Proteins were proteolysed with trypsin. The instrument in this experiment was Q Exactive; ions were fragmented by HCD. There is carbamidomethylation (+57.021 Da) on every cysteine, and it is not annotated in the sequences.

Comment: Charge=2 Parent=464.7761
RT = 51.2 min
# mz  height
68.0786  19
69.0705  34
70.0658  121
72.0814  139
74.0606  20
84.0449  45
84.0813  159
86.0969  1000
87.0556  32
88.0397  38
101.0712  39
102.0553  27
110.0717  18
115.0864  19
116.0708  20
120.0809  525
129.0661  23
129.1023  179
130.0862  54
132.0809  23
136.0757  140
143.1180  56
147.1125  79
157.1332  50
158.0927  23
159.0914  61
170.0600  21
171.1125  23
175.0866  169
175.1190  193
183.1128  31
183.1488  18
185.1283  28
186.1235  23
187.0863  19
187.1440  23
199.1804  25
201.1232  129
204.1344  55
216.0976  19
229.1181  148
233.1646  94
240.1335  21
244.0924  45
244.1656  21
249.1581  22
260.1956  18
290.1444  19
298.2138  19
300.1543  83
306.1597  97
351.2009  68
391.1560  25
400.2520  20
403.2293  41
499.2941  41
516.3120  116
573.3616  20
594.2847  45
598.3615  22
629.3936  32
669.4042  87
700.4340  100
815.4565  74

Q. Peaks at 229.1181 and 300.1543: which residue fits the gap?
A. Observed difference: 71.0362. Matching residue: alanine (A). Residue mass: 71.0371.

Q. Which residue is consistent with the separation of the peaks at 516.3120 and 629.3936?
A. That is a gap of 113.0816, so it matches leucine or isoleucine (L/I) (residue mass 113.0841).

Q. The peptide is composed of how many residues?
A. 8 residues long.

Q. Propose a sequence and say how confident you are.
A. IDAILIDR (0.99)

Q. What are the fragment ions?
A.
| m/z | ion |
|---|---|
| 86.0969 | L/I immonium |
| 175.1190 | y1 |
| 229.1181 | b2 |
| 201.1232 | a2 |
| 516.3120 | y4 |
| 700.4340 | y6 |
| 300.1543 | b3 |
| 815.4565 | y7 |
| 157.1332 | AI-28 internal |
| 403.2293 | y3 |
| 88.0397 | D immonium |
| 629.3936 | y5 |
| 185.1283 | AI internal |
| 158.0927 | y1-17 |
| 290.1444 | y2 |
| 298.2138 | AIL internal |

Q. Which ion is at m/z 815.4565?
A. You are looking at y7 at m/z 815.4565, which corresponds to the last 7 residues (DAILIDR), charge 1+.